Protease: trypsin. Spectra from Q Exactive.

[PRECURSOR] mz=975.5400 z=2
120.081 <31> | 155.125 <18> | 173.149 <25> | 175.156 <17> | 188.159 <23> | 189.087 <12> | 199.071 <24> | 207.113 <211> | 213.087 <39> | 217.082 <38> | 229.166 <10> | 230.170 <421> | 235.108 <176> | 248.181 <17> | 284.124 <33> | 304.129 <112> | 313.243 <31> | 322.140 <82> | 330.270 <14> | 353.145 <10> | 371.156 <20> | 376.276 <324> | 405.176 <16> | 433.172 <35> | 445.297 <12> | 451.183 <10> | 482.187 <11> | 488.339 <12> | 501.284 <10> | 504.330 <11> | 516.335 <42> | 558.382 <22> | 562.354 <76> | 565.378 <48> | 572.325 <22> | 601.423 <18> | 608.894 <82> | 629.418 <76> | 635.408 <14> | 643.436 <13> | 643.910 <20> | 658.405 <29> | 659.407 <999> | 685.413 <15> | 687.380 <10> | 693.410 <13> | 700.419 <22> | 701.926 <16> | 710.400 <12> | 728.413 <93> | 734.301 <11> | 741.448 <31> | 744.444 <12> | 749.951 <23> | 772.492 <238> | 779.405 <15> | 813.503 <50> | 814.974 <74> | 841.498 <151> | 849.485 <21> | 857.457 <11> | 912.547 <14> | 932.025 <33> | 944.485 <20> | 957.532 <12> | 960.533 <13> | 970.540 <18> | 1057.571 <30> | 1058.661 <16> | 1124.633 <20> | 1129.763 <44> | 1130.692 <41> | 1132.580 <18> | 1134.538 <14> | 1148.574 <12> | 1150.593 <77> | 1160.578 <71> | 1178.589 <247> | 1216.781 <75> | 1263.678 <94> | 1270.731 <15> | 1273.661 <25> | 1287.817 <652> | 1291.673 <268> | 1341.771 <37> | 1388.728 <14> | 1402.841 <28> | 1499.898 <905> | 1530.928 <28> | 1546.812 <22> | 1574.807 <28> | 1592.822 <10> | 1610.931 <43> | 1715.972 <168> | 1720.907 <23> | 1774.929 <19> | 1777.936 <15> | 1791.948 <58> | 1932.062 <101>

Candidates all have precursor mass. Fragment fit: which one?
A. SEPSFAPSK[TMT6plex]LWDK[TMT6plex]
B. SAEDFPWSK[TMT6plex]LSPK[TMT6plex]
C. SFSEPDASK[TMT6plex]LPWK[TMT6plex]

SFSEPDASK[TMT6plex]LPWK[TMT6plex], listed as C.

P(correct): 99%
Marked peaks: 120.081: Imm-F; 189.087: int SE-CO; 199.071: int SE-H2O; 207.113: a2+; 213.087: int PD; 217.082: int SE; 230.170: whole tag; 235.108: b2+; 284.124: int PDA; 304.129: b3-H2O+; 322.140: b3+; 371.156: int PDAS; 376.276: y1+; 433.172: b4-H2O+; 445.297: int SK[TMT6plex]; 451.183: b4+; 516.335: int ASK[TMT6plex]; 558.382: int SK[TMT6plex]L; 562.354: y2+; 608.894: y6++; 629.418: int ASK[TMT6plex]L; 635.408: y7-H2O++; 659.407: y3+; 693.410: y8-NH3++; 701.926: y8++; 728.413: int PDASK[TMT6plex]; 734.301: b7+; 741.448: y9-H2O++; 772.492: y4+; 814.974: y10++; 841.498: int PDASK[TMT6plex]L; 849.485: y11-H2O++; 932.025: y12++; 1150.593: a9+; 1160.578: b9-H2O+; 1178.589: b9+; 1216.781: y6+; 1263.678: a10+; 1273.661: b10-H2O+; 1287.817: y7+; 1291.673: b10+; 1388.728: b11+; 1402.841: y8+; 1499.898: y9+; 1546.812: a12+; 1574.807: b12+; 1610.931: y10-H2O+; 1715.972: y11+